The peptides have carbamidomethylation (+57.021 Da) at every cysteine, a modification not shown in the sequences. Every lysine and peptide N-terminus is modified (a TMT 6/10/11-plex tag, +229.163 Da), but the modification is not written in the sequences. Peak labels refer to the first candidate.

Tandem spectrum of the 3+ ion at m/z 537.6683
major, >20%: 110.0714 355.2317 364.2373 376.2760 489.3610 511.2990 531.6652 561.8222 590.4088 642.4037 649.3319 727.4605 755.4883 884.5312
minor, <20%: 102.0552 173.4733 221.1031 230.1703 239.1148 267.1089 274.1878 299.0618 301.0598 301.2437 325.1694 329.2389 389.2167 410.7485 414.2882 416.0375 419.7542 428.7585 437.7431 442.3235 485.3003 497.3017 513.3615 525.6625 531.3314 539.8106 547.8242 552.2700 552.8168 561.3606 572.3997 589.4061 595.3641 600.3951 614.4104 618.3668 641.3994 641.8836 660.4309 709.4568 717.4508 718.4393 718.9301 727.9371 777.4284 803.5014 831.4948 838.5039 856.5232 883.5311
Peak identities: parent-H2O 3+ (531.6652) | b6 (884.5312) | y3 (590.4088) | b4 (642.4037) | y2 (489.3610) | immonium H (110.0714) | b5 (755.4883) | y1 (376.2760) | b7 2+ (511.2990) | y4-H2O 2+ (355.2317) | y4 2+ (364.2373) | b8 2+ (561.8222) | b3 (513.3615) | b8-H2O 2+ (552.8168) | tag ion (230.1703) | b2 (442.3235) | b1 (329.2389) | y4-H2O (709.4568) | internal HT (239.1148) | immonium E (102.0552) | y3-H2O (572.3997) | internal EH (267.1089) | y5-H2O 2+ (419.7542) | a4 (614.4104) | y6 2+ (485.3003) | y9 2+ (641.8836) | y5 2+ (428.7585) | y5-H2O (838.5039) | internal HT-H2O (221.1031) | a1 (301.2437) | b9 2+ (618.3668)
Plausible peptides:
#1 VIAEIEHTLK - 99%
Modifications: only the fixed ones; Chemical formula: C68[13C]8H129N15[15N]2O20; Theoretical neutral mass: 1609.9809 Da; Mass error: +1.4 ppm; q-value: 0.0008; Neutral mass: 1609.983 Da; Stretches of unproven order: none

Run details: Sample: Chlamydomonas reinhardtii. Sample conditions: material: extracellular vesicles from culture medium. Digestion was done with trypsin. The measurements used Orbitrap Fusion as the mass spectrometer and HCD for fragmentation.